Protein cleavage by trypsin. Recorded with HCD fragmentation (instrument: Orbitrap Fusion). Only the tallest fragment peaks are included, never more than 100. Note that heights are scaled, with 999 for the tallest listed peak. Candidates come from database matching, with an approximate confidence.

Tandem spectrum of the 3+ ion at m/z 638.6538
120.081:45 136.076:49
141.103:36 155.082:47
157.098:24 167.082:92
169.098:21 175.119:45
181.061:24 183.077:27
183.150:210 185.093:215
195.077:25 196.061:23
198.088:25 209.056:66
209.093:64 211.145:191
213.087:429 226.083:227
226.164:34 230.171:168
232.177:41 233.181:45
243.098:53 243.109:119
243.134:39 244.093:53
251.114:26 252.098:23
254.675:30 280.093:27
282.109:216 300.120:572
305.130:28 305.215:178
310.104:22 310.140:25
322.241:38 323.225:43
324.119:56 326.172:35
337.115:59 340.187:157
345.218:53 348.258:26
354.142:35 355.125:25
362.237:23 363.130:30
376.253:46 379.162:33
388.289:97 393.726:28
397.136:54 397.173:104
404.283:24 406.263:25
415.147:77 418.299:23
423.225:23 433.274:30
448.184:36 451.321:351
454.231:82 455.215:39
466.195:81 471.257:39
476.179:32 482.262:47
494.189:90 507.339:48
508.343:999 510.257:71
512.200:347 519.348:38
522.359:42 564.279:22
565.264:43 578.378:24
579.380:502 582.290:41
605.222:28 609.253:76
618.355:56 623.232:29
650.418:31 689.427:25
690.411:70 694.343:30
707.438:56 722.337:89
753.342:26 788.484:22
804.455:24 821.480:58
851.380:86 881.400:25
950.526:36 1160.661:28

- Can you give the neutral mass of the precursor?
  Using (m/z − 1.00728) × 3, the mass is 1912.940 Da.

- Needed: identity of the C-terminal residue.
  Lysine, i.e. K.

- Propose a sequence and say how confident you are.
  (ac)-AEPDPSDPLENQAGK(tmtpro) [0.99]

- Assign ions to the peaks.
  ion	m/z
y(2)+	508.343
internal DPS	300.120
y(3)+	579.380
y(1)+	451.321
internal PDPSD	512.200
internal DPS-H2O	282.109
whole tag	305.215
internal PLE	340.187
internal PDPS	397.173
internal PLEN	454.231
internal DPSD	415.147
internal PDPSDP	609.253
internal PSDPL	510.257
y(4)-NH3+	690.411
y(5)+	821.480
y(4)+	707.438
b(2)+	243.098
internal PLENQ	582.290
internal DPLE	455.215
y(6)+	950.526
internal DPL	326.172
y(1)++	226.164
y(2)++	254.675
y(8)+	1160.661
internal PDP	310.140
y(4)-H2O+	689.427
y(5)-NH3+	804.455

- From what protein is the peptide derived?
  NAD-dependent protein deacetylase (Sirt2, A6J9K9), residues 2 to 16.

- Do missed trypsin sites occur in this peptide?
  Zero missed sites.

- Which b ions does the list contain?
  b2.

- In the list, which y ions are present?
  y1, y2, y3, y4, y5, y6 and y8.